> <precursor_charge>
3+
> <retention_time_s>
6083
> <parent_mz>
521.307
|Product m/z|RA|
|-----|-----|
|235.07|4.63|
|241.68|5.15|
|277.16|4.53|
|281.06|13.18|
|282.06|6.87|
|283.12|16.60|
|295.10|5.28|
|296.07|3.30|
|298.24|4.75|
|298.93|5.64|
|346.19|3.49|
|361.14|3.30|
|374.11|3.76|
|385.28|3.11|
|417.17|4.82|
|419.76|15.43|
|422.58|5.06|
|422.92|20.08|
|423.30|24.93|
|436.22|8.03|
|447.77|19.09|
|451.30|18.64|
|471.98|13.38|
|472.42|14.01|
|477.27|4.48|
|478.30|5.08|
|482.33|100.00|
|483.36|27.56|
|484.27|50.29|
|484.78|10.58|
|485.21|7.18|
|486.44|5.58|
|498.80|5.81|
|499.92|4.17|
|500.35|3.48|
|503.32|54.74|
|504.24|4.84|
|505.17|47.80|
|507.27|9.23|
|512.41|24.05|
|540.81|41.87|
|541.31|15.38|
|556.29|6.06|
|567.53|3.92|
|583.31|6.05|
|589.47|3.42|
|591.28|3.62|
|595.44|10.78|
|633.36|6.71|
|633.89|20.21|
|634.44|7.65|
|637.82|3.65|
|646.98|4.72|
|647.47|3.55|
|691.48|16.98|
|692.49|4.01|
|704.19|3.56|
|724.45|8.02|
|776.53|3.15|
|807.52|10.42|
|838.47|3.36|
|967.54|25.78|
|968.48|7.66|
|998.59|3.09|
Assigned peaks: 241.68 -> y4(2+), 298.24 -> y5(2+), 385.28 -> y3, 419.76 -> b4(2+), 436.22 -> y7(2+), 477.27 -> a2, 482.33 -> y4, 483.36 -> y4 M+1, 484.27 -> b5(2+), 505.17 -> b2, 540.81 -> b6(2+), 589.47 -> b7(2+), 595.44 -> y5, 691.48 -> b3, 692.49 -> b3 M+1, 724.45 -> y6, 838.47 -> b4, 967.54 -> b5, 968.48 -> b5 M+1
Peptide matches:
#1 [TMTpro]-TVWFELPLPR [99%]
Mods: a TMTpro tag on the N-terminus | Formula: C70[13C]7H117N15[15N]2O17 | Calculated mass: 1560.8989 Da | Matched intensity: 48% | Cleavages seen: 6 of 9 | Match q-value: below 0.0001 | Organism: Streptomyces formicae | Order not fixed by the main ion series: T1-V2, L8-R10

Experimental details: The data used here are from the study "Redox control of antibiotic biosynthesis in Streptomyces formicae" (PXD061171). The sample is from Streptomyces formicae. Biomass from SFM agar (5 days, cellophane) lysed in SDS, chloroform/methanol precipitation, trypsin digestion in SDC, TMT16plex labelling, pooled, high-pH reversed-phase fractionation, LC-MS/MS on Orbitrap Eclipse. Digestion was done with trypsin. Measured on Orbitrap Eclipse (CID). Fragment masses are of low resolution, good to about 0.5 m/z.